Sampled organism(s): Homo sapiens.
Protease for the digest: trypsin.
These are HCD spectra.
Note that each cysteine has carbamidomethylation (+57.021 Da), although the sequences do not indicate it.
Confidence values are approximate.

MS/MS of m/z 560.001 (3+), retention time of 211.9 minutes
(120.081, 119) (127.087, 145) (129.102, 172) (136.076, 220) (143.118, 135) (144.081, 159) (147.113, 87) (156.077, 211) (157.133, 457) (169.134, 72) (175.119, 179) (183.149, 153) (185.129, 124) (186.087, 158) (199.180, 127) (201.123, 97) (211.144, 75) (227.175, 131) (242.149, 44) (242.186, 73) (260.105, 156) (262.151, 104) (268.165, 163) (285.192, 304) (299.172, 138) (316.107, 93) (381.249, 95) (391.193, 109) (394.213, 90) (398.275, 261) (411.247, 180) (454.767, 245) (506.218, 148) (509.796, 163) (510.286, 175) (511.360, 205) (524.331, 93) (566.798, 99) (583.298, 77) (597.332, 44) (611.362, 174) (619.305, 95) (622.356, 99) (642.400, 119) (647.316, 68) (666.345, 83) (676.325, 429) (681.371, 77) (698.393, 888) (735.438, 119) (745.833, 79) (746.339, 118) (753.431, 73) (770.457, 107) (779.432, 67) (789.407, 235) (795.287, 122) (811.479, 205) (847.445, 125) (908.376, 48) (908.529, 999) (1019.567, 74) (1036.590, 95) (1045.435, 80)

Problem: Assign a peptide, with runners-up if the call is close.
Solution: [Carbamyl]-LKLLMQPLSSIHVR, 99%

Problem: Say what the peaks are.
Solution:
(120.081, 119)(unknown) (127.087, 145)(unknown) (129.102, 172)(a1) (136.076, 220)(unknown) (143.118, 135)(unknown) (144.081, 159)(unknown) (147.113, 87)(unknown) (156.077, 211)(unknown) (157.133, 457)(unknown) (169.134, 72)(unknown) (175.119, 179)(y1) (183.149, 153)(int. PL-CO) (185.129, 124)(unknown) (186.087, 158)(unknown) (199.180, 127)(int. LL-CO) (201.123, 97)(int. LS) (211.144, 75)(int. PL) (227.175, 131)(int. LL) (242.149, 44)(unknown) (242.186, 73)(int. KL) (260.105, 156)(int. MQ) (262.151, 104)(unknown) (268.165, 163)(b2-NH3) (285.192, 304)(b2) (299.172, 138)(unknown) (316.107, 93)(unknown) (381.249, 95)(b3-NH3) (391.193, 109)(unknown) (394.213, 90)(unknown) (398.275, 261)(b3) (411.247, 180)(y3) (454.767, 245)(y8^2+) (506.218, 148)(unknown) (509.796, 163)(y9-H2O^2+) (510.286, 175)(y9-NH3^2+) (511.360, 205)(b4) (524.331, 93)(y4) (566.798, 99)(unknown) (583.298, 77)(unknown) (597.332, 44)(unknown) (611.362, 174)(y5) (619.305, 95)(unknown) (622.356, 99)(unknown) (642.400, 119)(b5) (647.316, 68)(unknown) (666.345, 83)(unknown) (676.325, 429)(unknown) (681.371, 77)(y6-NH3) (698.393, 888)(y6) (735.438, 119)(unknown) (745.833, 79)(unknown) (746.339, 118)(unknown) (753.431, 73)(b6-NH3) (770.457, 107)(b6) (779.432, 67)(unknown) (789.407, 235)(unknown) (795.287, 122)(unknown) (811.479, 205)(y7) (847.445, 125)(unknown) (908.376, 48)(unknown) (908.529, 999)(y8) (1019.567, 74)(y9-NH3) (1036.590, 95)(y9) (1045.435, 80)(unknown)

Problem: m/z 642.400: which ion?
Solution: The ion b5 accounts for m/z 642.400: the first 5 residues (LKLLM), charge 1+.

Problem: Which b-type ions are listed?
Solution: b2, b3, b4, b5 and b6.

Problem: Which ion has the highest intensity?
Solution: Assignment for m/z 908.529: y8, i.e. the last 8 residues (PLSSIHVR), charge 1+.